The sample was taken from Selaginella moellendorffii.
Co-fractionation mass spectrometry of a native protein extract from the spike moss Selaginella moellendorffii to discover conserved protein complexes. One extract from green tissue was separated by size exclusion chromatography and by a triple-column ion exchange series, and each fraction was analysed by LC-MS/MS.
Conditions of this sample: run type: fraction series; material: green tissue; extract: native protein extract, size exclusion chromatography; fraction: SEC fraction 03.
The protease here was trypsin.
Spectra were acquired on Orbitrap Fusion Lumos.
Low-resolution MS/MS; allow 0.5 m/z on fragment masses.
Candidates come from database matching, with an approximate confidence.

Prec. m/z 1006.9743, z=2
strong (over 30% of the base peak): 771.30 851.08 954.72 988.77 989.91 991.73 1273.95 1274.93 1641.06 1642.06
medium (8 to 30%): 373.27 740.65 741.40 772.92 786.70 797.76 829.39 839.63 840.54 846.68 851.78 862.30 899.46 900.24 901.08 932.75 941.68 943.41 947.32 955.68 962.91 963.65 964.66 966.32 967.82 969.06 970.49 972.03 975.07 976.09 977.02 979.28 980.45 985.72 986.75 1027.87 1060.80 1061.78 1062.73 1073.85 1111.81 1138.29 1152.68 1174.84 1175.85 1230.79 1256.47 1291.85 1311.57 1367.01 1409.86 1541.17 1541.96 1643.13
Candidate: DELDPAVVM[+15.9949]DDPVEVPEK - 90%
Modifications: oxidation on M9
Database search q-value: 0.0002
Species: Selaginella moellendorffii
Neutral mass: 2011.934 Da
Stretches of unproven order: D1-D4, P5-V7, P12-E14, P16-K18
Fragment matches:
m/z 373.27: y3
m/z 740.65: b7
m/z 771.30: y14++
m/z 797.76: y7
m/z 839.63: b8
m/z 1027.87: y9
m/z 1174.84: y10
m/z 1175.85: y10 isotope
m/z 1273.95: y11
m/z 1274.93: y11 isotope
m/z 1541.17: y14
m/z 1541.96: b14
m/z 1641.06: b15
m/z 1642.06: b15 isotope